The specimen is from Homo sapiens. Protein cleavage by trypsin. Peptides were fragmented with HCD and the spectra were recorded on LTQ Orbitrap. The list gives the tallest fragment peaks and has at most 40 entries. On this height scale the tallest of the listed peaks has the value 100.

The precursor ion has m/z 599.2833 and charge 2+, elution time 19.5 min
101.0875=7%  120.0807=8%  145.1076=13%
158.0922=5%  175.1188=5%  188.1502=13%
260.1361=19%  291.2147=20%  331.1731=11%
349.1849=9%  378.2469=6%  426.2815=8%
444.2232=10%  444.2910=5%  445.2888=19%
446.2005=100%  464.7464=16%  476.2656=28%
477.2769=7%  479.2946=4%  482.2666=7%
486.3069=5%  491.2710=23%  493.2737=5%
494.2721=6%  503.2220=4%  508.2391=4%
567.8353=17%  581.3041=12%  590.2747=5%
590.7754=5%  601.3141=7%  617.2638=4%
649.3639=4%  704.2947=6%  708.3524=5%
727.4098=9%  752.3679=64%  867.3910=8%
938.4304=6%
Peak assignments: 175.1188 is y1 +R, 494.2721 is y4 +FAT, 581.3041 is y5 +S, 752.3679 is y7 +GN, 867.3910 is y8 +N(+0.98), 938.4304 is y9 +A, 260.1361 is b1 +(+144.10)-D, 331.1731 is b2 +A, 446.2005 is b3 +N(+0.98), 503.2220 is b4 +G, 617.2638 is b5 +N, 704.2947 is b6 +S, 158.0922 is y1-NH3, 476.2656 is y4-H2O, 590.2747 is prec-H2O(2+), 590.7754 is prec-NH3(2+), 120.0807 is imm. F, 145.1076 is whole tag
Peptide: (+144.10)-DAN(+0.98)GNSFATR
Match confidence: 99%
Chemical formula: C46[13C]3H76N15[15N]O19
Calculated monoisotopic mass: 1196.5544 Da
Mass error: -1.9 ppm
Measured neutral mass: 1196.552 Da